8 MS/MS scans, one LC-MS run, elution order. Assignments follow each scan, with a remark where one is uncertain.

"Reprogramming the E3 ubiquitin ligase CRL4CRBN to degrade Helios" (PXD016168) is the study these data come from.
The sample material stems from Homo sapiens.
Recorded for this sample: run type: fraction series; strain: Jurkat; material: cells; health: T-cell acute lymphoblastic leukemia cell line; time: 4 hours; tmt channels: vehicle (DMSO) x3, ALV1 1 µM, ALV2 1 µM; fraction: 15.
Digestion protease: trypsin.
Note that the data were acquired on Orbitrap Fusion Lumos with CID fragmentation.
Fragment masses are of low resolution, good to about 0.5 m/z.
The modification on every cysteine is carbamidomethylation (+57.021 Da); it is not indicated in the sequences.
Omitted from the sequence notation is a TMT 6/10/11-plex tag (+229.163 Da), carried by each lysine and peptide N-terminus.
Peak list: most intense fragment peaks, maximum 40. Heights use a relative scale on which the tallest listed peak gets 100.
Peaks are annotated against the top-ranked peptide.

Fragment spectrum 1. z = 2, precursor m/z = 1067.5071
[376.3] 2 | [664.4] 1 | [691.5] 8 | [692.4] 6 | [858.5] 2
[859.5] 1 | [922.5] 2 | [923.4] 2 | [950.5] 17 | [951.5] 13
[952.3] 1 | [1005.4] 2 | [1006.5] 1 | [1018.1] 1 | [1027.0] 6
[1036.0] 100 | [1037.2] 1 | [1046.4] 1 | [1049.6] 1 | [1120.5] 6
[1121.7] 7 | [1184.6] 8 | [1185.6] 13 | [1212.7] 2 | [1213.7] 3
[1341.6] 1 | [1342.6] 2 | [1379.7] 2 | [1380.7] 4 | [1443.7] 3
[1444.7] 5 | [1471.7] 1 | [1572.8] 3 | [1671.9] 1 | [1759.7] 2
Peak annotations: 376.3: y1 | 691.5: y3 | 950.5: y6 | 664.4: b4 | 922.5: b6 | 1184.6: b8 | 1443.7: b11 | 1213.7: a9 | 923.4: b6 13C
Plausible peptides: {"SM[Oxidation]VTEEFN[Deamidated]GSDWEK": 0.85}
Backbone bonds with an ion: 5 of 13
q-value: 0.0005

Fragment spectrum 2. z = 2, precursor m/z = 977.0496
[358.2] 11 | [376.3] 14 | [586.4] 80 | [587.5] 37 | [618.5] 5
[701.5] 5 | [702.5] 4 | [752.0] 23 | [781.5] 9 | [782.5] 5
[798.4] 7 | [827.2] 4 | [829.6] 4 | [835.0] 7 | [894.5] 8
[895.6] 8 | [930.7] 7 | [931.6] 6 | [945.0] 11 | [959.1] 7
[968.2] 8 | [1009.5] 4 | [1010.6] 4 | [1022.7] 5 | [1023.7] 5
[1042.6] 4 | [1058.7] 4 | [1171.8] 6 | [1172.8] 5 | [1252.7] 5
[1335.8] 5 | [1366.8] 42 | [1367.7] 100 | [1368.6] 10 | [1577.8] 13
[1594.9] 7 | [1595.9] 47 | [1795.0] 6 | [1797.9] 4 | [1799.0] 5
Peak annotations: 376.3: y1 | 586.4: y3 | 701.5: y4 | 829.6: y5 | 930.7: y6 | 1058.7: y7 | 1171.8: y8 | 1594.9: y11 | 358.2: b1 | 618.5: b3 | 781.5: b4 | 894.5: b5 | 1022.7: b6 | 1366.8: b9 | 1577.8: y11-NH3 | 587.5: y3 13C | 782.5: b4 13C | 1172.8: y8 13C
Plausible peptides: {"QPYYLQTQDPIK isolated at M+1": 0.70, "QPYYLQTQ[Deamidated]DPIK": 0.20, "QPYYLQ[Deamidated]TQDPIK": 0.10}

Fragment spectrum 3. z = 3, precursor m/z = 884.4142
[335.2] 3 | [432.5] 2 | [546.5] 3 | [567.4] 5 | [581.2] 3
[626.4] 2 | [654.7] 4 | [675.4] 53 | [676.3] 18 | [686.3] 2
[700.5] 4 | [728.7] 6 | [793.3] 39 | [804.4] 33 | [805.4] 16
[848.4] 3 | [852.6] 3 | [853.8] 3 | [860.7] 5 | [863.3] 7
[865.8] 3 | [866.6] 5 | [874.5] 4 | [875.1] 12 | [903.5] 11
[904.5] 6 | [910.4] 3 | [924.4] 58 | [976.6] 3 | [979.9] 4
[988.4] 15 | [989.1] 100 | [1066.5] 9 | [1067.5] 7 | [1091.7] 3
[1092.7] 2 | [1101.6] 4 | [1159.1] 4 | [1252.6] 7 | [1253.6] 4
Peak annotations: 335.2: y2 | 675.4: y5 | 804.4: y6 | 903.5: y7 | 1066.5: y8 | 1252.6: y10 | 567.4: b3 | 432.5: b6++ | 976.6: b7 | 1091.7: b8 | 546.5: b8++ | 626.4: b9++ | 793.3: b12++ | 874.5: b13++ | 924.4: b14++ | 988.4: b15++ | 676.3: y5 13C | 805.4: y6 13C | 904.5: y7 13C | 1067.5: y8 13C | 1092.7: b8 13C | 1253.6: y10 13C
Plausible peptides: {"HVTPAQIDCFGEYVEPQDCR isolated at M+1": 0.98}
Backbone bonds with an ion: 11 of 19
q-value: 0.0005

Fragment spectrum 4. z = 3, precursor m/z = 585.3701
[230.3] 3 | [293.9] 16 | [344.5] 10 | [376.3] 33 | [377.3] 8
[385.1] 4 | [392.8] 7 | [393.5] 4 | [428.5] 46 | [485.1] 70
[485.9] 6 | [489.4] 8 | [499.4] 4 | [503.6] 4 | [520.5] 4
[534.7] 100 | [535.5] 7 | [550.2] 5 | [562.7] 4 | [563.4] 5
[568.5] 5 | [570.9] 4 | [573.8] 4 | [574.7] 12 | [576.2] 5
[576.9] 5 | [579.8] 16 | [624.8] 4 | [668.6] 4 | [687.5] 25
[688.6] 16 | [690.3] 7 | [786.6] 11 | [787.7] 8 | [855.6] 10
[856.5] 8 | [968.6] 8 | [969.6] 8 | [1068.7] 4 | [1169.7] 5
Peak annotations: 376.3: y1 | 489.4: y2 | 293.9: y3++ | 687.5: y4 | 344.5: y4++ | 786.6: y5 | 550.2: y8++ | 855.6: b6 | 428.5: b6++ | 968.6: b7 | 485.1: b7++ | 534.7: b8++ | 568.5: y3-H2O | 579.8: prec-H2O+++ | 377.3: y1 13C
Plausible peptides: {"ANLQQAIVTPLK": 0.99}
Backbone bonds with an ion: 7 of 11
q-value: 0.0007

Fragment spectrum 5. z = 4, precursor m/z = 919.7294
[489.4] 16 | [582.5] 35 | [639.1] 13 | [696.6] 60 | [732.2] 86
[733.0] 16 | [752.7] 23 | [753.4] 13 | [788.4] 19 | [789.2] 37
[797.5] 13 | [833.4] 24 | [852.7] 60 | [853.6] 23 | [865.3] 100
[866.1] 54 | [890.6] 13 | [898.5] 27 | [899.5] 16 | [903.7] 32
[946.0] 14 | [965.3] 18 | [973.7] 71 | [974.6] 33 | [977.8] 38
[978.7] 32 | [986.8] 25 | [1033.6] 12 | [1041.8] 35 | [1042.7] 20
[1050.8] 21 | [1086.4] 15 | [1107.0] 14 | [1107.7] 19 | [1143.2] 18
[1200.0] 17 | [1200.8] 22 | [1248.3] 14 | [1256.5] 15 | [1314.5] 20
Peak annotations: 489.4: y2 | 1033.6: y6 | 752.7: y10++ | 865.3: y12++ | 1107.0: y16++ | 1200.0: y18++ | 1256.5: y19++ | 582.5: b9++ | 639.1: b10++ | 696.6: b11++ | 788.4: b13++ | 852.7: b14++ | 973.7: b16++ | 1086.4: b18++
Plausible peptides: {"EHSSLGHADLDALQQNPQPLIFHMEM[Oxidation]LK isolated at M+2": 0.50, "EHSSLGHADLDALQQNPQPLIFHM[Oxidation]EMLK isolated at M+2": 0.35}

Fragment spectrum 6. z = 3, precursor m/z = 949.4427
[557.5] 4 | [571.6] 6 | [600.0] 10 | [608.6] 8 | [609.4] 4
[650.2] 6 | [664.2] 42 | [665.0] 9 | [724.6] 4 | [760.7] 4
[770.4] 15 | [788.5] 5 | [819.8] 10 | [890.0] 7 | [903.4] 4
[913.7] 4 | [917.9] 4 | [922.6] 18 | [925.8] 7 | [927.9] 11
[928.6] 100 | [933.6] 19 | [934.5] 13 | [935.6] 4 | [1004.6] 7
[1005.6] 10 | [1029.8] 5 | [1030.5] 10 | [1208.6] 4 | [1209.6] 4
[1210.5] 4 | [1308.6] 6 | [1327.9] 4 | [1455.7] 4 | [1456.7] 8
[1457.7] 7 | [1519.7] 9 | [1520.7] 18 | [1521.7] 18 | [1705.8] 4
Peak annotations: 788.5: y6 | 903.4: y7 | 1208.6: y10 | 1519.7: y13 | 760.7: y13++ | 1705.8: y15 | 933.6: b6 | 1004.6: b7 | 571.6: b8++ | 600.0: b9++ | 664.2: b10++ | 819.8: b13++ | 890.0: b15-H2O++ | 770.4: b12++ or y6-H2O | 934.5: b6 13C | 1209.6: y10 13C
Plausible peptides: {"LEFAQDAHGQ[Deamidated]PDVSAFDFTSM[Oxidation]MR": 0.30, "LEFAQDAHGQPDVSAFDFTSM[Oxidation]MR isolated at M+1": 0.25, "LEFAQDAHGQPDVSAFDFTSMM[Oxidation]R isolated at M+1": 0.25, "LEFAQ[Deamidated]DAHGQPDVSAFDFTSM[Oxidation]MR": 0.05}

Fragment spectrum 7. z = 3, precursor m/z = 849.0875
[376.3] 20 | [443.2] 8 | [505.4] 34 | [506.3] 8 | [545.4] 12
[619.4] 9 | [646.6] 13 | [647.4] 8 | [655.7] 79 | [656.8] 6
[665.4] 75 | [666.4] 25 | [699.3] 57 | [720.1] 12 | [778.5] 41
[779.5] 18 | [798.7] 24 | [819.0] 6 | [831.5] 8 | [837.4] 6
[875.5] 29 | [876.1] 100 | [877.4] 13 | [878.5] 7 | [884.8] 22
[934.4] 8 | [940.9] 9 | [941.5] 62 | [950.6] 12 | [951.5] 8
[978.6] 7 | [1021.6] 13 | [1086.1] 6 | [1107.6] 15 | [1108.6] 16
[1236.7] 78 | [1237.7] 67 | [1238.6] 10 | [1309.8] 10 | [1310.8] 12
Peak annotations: 376.3: y1 | 505.4: y2 | 665.4: y3 | 778.5: y4 | 950.6: y6 | 1309.8: y9 | 655.7: y9++ | 720.1: y10++ | 619.4: b3 | 877.4: b5 | 978.6: b6 | 1107.6: b7 | 1236.7: b8 | 798.7: b11++ | 884.8: b13++ | 940.9: b14++ | 831.5: y5-H2O | 646.6: y9-H2O++ | 875.5: b13-H2O++ | 506.3: y2 13C | 666.4: y3 13C | 779.5: y4 13C | 878.5: b5 13C | 951.5: y6 13C | 1237.7: b8 13C
Plausible peptides: {"LEFEETEEPDFTALCQ[Deamidated]K": 0.99}
Backbone bonds with an ion: 10 of 16
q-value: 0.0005

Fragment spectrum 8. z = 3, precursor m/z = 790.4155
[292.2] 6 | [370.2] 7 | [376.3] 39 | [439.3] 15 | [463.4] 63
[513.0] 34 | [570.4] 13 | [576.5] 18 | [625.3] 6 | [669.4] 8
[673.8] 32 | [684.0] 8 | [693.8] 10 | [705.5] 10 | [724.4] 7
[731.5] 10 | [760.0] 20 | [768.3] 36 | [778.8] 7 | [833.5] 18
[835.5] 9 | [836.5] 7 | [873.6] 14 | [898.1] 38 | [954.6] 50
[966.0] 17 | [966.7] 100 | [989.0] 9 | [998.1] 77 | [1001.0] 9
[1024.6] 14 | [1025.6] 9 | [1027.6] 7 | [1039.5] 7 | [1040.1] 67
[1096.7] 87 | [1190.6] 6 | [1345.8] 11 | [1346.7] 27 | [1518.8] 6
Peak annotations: 292.2: y2 | 439.3: y3 | 835.5: y6 | 1345.8: y11 | 673.8: y11++ | 570.4: b4 | 669.4: b5 | 463.4: b7++ | 1024.6: b8 | 513.0: b8++ | 768.3: b13++ | 966.0: b16++ | 1039.5: b17++ | 1025.6: b8 13C
Plausible peptides: {"GGPEVQQVPAGERPLWFIC": 0.90}
Backbone bonds with an ion: 7 of 18
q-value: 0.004